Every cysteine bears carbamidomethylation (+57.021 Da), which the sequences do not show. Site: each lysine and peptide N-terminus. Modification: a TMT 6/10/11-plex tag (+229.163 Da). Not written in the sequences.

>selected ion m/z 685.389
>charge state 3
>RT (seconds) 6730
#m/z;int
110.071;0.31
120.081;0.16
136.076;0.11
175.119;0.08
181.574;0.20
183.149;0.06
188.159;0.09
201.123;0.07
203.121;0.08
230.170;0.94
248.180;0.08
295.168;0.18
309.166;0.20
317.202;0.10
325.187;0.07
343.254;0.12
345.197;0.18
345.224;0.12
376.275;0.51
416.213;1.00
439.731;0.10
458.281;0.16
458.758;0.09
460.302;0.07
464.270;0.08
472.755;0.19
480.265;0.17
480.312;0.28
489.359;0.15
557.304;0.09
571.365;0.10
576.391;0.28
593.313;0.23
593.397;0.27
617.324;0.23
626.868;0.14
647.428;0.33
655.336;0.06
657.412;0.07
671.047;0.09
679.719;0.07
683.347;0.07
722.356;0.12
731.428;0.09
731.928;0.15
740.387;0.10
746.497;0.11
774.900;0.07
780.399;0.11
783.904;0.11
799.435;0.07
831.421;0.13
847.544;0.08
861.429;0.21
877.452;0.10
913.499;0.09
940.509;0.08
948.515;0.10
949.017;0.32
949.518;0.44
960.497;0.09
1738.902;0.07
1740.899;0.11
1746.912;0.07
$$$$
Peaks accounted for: 120.081 Imm-F; 230.170 tag ion; 317.202 b1; 376.275 y1; 439.731 b5²⁺; 464.270 b2; 480.265 b6-H2O²⁺; 489.359 y2; 576.391 y3; 593.313 b3; 647.428 y4; 679.719 precursor-NH3³⁺; 722.356 b4; 731.428 y11²⁺; 731.928 y11²⁺ iso1; 746.497 y5; 847.544 y6; 861.429 b5-NH3; 960.497 b6-NH3
Peptide call: SFEERVETTVASLK
Conf.: 99%
Modifications: only the fixed ones | Molecular formula: C85[13C]8H154N20[15N]2O29 | Cleavages seen: 11 of 13 | Source protein: Tumor protein D53 (Tpd52l1, O54818) | Protein's organism: Mus musculus | Order not fixed by the main ion series: V6-T8

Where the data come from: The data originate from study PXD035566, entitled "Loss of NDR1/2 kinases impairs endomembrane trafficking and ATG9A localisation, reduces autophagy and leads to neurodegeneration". Organism of origin: Mus musculus. Digestion: trypsin. Spectra from Orbitrap Eclipse, fragmentation method HCD.